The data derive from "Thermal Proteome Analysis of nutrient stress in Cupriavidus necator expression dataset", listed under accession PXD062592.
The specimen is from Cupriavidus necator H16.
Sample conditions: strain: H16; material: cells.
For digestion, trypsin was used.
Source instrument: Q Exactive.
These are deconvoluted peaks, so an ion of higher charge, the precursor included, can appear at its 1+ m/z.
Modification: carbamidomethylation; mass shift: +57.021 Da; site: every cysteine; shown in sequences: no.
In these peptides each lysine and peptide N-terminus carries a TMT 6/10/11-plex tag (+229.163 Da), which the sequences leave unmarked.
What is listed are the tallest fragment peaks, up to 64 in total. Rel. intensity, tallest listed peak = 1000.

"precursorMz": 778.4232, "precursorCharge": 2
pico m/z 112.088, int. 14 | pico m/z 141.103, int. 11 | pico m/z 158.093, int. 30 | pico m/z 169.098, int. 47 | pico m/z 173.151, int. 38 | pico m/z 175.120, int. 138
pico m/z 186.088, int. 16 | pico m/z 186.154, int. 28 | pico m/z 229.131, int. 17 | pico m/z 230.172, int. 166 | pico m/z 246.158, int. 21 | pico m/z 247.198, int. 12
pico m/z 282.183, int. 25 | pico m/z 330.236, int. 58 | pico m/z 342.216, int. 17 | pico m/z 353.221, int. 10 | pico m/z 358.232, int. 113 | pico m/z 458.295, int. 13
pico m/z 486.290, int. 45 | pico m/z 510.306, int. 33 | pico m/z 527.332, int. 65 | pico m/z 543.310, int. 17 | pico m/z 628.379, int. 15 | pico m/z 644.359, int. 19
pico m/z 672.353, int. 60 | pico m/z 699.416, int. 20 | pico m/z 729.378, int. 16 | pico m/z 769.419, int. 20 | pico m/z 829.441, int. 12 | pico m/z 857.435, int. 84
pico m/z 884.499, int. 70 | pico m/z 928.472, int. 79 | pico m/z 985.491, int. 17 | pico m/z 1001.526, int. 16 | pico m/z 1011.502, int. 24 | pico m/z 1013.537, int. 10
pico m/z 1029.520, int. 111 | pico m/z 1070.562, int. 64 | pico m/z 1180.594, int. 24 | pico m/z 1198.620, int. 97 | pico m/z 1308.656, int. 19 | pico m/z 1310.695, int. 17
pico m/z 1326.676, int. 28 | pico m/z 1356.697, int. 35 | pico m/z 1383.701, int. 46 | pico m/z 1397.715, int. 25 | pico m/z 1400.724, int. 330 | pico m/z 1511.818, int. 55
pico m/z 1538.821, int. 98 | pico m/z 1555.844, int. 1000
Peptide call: QQGEGQATPALAR, 0.99
Mods: only the fixed ones; Formula: C62[13C]4H111N20[15N]O22; Matched intensity: 76%; Backbone bonds with an ion: 10 of 12; Source protein: Ribonuclease E (cafA2, Q0K8K8); Residues: 679-691; Neutral mass: 1554.832 Da; Order not shown by the fragments: P9-L11
Ions assigned: 175.120 y(1); 246.158 y(2); 527.332 y(5); 628.379 y(6); 699.416 y(7); 884.499 y(9); 1013.537 y(10); 1070.562 y(11); 1198.620 y(12); 358.232 b(1); 486.290 b(2); 543.310 b(3); 672.353 b(4); 729.378 b(5); 857.435 b(6); 928.472 b(7); 1029.520 b(8); 1310.695 b(11); 158.093 y(1)-17; 229.131 y(2)-17; 342.216 y(3)-17; 510.306 y(5)-17; 1011.502 b(8)-18; 1180.594 b(10)-17; 330.236 a(1); 458.295 a(2); 644.359 a(4); 829.441 a(6); 1001.526 a(8); 769.419 p-18^2; 1555.844 p; 282.183 int(PAL); 353.221 int(PALA); 112.088 imm R-17; 230.172 cleaved tag